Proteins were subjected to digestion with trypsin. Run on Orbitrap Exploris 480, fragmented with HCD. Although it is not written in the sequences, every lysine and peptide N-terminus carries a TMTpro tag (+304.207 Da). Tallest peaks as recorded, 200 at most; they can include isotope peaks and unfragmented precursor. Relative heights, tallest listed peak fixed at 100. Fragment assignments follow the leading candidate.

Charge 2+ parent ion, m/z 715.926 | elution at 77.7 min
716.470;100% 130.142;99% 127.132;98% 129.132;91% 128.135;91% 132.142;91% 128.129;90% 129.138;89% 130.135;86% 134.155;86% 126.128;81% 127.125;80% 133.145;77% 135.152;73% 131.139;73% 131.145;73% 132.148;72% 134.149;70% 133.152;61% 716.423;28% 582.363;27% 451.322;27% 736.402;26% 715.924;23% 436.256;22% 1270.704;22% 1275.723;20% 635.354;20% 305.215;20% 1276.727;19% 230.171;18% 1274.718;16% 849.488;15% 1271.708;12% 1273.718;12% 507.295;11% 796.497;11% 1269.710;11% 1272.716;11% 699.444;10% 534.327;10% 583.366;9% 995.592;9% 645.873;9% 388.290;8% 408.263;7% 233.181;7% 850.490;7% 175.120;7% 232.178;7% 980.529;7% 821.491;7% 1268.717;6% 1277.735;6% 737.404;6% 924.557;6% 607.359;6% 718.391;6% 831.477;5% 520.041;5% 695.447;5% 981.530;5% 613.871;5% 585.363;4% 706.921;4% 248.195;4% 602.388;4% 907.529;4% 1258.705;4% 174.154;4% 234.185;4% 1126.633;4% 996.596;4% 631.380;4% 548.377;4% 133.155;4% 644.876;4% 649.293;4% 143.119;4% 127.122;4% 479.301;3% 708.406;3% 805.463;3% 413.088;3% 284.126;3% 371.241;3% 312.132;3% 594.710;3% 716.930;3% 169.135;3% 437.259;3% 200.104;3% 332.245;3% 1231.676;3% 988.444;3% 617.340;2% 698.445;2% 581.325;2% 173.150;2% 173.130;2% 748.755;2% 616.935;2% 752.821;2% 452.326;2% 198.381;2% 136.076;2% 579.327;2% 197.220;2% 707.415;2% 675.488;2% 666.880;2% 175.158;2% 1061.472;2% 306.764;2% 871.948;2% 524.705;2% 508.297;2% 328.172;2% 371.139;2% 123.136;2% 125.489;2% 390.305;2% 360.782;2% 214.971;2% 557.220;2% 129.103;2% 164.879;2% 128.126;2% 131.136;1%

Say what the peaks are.
126.128 is tag reporter, 127.122 is tag reporter, 127.125 is tag reporter, 127.132 is tag reporter, 128.126 is tag reporter, 128.129 is tag reporter, 128.135 is tag reporter, 129.132 is tag reporter, 129.138 is tag reporter, 130.135 is tag reporter, 130.142 is tag reporter, 131.136 is tag reporter, 131.139 is tag reporter, 131.145 is tag reporter, 132.142 is tag reporter, 132.148 is tag reporter, 133.145 is tag reporter, 133.152 is tag reporter, 133.155 is tag reporter, 134.149 is tag reporter, 134.155 is tag reporter, 135.152 is tag reporter, 200.104 is internal AQ, 305.215 is cleaved tag, 408.263 is a1, 436.256 is b1, 437.259 is b1 isotope, 451.322 is y1, 452.326 is y1 isotope, 479.301 is a2, 507.295 is b2, 508.297 is b2 isotope, 582.363 is y2, 583.366 is y2 isotope, 607.359 is a3, 617.340 is b3-H2O, 635.354 is b3, 695.447 is y3, 706.921 is parent-H2O²⁺, 708.406 is a4, 715.924 is parent²⁺, 716.423 is parent²⁺ isotope, 716.930 is parent²⁺ 2nd isotope, 718.391 is b4-H2O, 736.402 is b4, 737.404 is b4 isotope, 796.497 is y4, 821.491 is a5, 831.477 is b5-H2O, 849.488 is b5, 850.490 is b5 isotope, 907.529 is y5-NH3, 924.557 is y5, 980.529 is b6, 981.530 is b6 isotope, 995.592 is y6, 996.596 is y6 isotope

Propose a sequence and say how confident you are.
1. MAQTIMK, 99%

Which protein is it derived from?
V-type proton ATPase subunit D (Atp6v1d, P57746), residues 14 to 20.

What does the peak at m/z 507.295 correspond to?
m/z 507.295 is due to b2, that is, the first 2 residues (MA), charge 1+.